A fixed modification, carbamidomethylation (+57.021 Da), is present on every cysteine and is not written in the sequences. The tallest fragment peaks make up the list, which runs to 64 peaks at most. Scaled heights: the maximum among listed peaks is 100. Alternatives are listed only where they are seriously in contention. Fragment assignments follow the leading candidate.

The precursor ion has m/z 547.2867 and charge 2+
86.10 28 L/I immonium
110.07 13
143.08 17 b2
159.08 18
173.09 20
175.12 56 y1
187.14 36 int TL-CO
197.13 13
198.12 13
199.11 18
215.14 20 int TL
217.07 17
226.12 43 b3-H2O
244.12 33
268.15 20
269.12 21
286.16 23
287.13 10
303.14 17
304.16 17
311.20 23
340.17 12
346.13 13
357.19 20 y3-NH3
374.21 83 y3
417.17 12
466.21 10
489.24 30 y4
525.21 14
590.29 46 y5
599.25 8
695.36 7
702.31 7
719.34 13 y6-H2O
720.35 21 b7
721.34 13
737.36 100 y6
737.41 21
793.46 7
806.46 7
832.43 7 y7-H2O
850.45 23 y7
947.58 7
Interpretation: AATLFTDAQR (0.99)
Formula: C47H76N14O16 | Precursor mass error: +2.3 ppm | Share of listed intensity explained: 57% | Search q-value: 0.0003 | Taxon: Klebsiella pneumoniae

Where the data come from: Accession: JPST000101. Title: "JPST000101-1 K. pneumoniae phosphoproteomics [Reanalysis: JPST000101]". Sample organism: Klebsiella pneumoniae. Conditions of this sample: extract: phosphopeptide enrichment. enzyme=trypsin. The peptides were measured on TripleTOF 5600.